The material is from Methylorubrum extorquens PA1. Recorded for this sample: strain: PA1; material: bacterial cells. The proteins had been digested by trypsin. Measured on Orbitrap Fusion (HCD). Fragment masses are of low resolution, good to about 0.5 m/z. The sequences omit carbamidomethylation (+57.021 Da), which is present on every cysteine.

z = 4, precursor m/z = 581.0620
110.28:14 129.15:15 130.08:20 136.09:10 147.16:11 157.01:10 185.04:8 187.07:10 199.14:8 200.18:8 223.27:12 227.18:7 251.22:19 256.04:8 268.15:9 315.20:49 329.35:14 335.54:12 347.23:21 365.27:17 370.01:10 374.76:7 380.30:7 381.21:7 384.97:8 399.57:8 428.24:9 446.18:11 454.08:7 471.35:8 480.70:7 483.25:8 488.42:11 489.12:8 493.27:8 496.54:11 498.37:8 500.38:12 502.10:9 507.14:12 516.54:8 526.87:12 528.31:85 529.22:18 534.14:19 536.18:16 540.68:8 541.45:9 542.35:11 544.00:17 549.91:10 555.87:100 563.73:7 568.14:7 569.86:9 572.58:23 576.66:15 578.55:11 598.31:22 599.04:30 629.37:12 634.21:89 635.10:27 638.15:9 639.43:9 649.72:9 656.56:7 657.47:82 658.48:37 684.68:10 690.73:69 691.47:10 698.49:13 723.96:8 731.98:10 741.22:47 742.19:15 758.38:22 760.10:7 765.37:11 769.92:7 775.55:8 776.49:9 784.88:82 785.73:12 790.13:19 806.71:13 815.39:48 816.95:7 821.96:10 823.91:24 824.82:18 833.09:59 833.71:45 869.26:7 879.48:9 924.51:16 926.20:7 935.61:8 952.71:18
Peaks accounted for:
147.16: y1 +K
315.20: y3 +PA
534.14: y10++
598.31: y11++ +E
399.57: y11+++
634.21: y12++ +A
690.73: y13++ +L
741.22: y14++ +T
784.88: y15++ +S
833.09: y16++ +P
555.87: y16+++
251.22: b2 +HI
365.27: b3 +N
329.35: b5++ +YE
563.73: b10++
129.15: y1-H2O
775.55: y15-H2O++
347.23: b3-H2O
639.43: b5-H2O
924.51: b8-H2O
223.27: a2
136.09: imm Y
Possible identities:
- HINYEPSTLAEGLREAPKPAK (confidence 0.99)
Modifications: none | Formula: C103H165N29O32 | Theoretical neutral mass: 2320.2175 Da | Precursor error: +0.6 ppm | Backbone bonds with an ion: 11 of 20 | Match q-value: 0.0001 | Protein: Catalase (katA, A0A1S1NVM4) | Measured neutral mass: 2320.219 Da